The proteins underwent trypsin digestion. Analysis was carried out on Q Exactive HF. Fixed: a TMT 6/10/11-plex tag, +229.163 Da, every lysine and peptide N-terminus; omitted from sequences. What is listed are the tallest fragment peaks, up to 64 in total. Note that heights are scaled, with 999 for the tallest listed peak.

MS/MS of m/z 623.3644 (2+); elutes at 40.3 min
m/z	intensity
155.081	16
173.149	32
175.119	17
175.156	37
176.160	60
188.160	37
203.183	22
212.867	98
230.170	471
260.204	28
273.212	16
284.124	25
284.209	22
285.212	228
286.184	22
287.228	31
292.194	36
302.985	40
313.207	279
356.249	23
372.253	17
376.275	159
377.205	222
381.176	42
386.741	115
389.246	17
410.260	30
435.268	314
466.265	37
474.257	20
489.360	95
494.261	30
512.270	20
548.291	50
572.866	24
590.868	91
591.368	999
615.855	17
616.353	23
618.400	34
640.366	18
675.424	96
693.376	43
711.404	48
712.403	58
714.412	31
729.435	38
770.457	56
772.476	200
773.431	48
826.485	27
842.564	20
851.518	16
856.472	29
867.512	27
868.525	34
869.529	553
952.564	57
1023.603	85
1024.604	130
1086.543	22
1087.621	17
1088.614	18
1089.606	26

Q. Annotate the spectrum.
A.
mz,ion
376.28,y1
489.36,y2
618.40,y3
675.42,y4
772.48,y5
386.74,y5²⁺
869.53,y6
435.27,y6²⁺
377.21,b1
474.26,b2
851.52,y6-H2O
410.26,b2-CH4SO
693.38,b5-CH4SO
591.37,precursor-CH4SO²⁺
284.12,internal PGE
381.18,internal PPGE
494.26,internal PPGEI
230.17,whole tag

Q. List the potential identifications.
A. M(ox)PPGEIK (0.99)

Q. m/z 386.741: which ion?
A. m/z 386.741 is labelled y5²⁺, which refers to the last 5 residues (PGEIK), charge 2+.

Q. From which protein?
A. NADH dehydrogenase [ubiquinone] iron-sulfur protein 2, mitochondrial (NDUFS2, A0A9L0SFL8), residues 418 to 424 (not unique: other genes encoding it, 1).